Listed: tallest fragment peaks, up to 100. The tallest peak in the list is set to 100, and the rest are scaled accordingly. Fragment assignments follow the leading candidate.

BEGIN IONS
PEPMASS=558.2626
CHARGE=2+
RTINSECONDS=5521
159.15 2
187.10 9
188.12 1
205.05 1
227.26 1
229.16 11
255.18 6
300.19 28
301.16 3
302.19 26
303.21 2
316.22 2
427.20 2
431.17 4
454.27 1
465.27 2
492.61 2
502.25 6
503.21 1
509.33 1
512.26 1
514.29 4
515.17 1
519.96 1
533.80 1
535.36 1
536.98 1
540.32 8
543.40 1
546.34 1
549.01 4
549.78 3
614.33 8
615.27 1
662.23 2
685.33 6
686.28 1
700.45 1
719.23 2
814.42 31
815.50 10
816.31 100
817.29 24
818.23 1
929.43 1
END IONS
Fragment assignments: 187.10 = b2; 300.19 = b3; 302.19 = y2; 431.17 = y3; 454.27 = b5; 502.25 = y4; 503.21 = y4 M+1; 614.33 = b6; 615.27 = b6 M+1; 685.33 = b7; 686.28 = b7 M+1; 719.23 = y6; 814.42 = b8; 815.50 = b8 M+1; 816.31 = y7; 817.29 = y7 M+1
Candidates, best first:
#1 SVLPGC[+57.0215]AEPW (99%)
Elemental formula: C50H74N12O15S
Calculated monoisotopic mass: 1114.5117 Da
Taxon: Homo sapiens
Peptide ends: one end was not made by the enzyme

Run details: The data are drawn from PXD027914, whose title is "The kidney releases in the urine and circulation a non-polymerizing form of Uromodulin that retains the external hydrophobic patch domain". The sample was taken from Homo sapiens. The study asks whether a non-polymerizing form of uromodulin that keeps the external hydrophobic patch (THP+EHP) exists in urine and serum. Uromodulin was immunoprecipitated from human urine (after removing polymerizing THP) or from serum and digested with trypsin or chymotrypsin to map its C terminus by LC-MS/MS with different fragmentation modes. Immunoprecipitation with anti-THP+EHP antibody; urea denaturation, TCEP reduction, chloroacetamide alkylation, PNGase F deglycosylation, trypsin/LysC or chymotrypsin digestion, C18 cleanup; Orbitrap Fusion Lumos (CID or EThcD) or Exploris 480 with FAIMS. Experimental condition: method: Orbitrap Fusion Lumos, chymotrypsin digest, CID. The enzyme used for digestion was chymotrypsin. Acquired with CID fragmentation. MS2 resolution: low (0.5 m/z tolerance).